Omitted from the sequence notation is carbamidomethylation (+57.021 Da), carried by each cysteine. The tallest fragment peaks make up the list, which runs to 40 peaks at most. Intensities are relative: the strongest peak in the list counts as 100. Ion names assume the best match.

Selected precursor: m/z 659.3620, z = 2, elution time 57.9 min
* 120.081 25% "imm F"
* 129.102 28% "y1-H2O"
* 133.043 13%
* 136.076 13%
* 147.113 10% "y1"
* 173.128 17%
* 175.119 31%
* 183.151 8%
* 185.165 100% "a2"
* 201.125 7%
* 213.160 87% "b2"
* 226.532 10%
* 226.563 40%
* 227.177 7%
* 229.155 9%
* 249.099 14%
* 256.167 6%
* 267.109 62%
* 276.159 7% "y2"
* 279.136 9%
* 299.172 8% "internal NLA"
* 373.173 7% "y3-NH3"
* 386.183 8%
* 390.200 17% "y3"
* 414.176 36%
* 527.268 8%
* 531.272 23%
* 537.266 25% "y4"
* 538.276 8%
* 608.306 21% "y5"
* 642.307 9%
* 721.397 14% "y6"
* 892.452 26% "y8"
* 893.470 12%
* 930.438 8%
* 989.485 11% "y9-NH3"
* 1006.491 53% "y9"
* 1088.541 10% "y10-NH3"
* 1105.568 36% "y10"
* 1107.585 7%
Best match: VLVNGNLAFNEK
Posterior probability: 0.99
Elemental formula: C59H96N16O18; Theoretical neutral mass: 1316.7089 Da; Matched intensity: 57%; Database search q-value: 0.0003; Organism: Fervidobacterium changbaicum; Measured neutral mass: 1316.709 Da

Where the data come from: Sample source (organism): Fervidobacterium changbaicum. Experimental condition: strain: CBS-1; genome: CP026721. Proteins were digested with trypsin. Spectra from Orbitrap Exploris 480.